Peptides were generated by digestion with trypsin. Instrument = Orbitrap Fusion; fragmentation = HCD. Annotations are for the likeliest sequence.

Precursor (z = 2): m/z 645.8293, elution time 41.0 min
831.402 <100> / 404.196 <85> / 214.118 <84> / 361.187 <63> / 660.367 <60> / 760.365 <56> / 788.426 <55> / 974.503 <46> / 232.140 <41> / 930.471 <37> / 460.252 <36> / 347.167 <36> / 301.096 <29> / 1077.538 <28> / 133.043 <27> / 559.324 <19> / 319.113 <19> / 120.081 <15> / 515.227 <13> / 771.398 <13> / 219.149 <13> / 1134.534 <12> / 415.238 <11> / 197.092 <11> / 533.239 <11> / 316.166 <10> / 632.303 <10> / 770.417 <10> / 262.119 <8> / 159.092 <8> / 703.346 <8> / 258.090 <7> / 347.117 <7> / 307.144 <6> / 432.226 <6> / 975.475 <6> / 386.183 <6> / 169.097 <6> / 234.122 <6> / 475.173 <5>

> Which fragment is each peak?
120.081 -> Imm-F | 133.043 -> Imm-C(cam) | 197.092 -> b2-NH3 | 214.118 -> b2 | 234.122 -> int(NF-CO) | 258.090 -> int(PC[+57.0215]) | 262.119 -> int(NF) | 307.144 -> y2 | 361.187 -> b3 | 386.183 -> y3-H2O | 404.196 -> y3 | 432.226 -> int(NFVA) | 460.252 -> b4 | 515.227 -> y4-H2O | 533.239 -> y4 | 632.303 -> y5 | 703.346 -> y6 | 760.365 -> y7 | 831.402 -> y8 | 930.471 -> y9 | 1077.538 -> y10

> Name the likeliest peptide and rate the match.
{"VNFVAGAVEPC[+57.0215]K": "almost certain"}
Apparently also in the isolation window: GTC[+57.0215]WQTVIDGR, 2+, precursor 646.80. Ions: 232.140 -> y2 | 347.167 -> y3 | 660.367 -> y6 | 788.426 -> y7 | 974.503 -> y8 | 1134.534 -> y9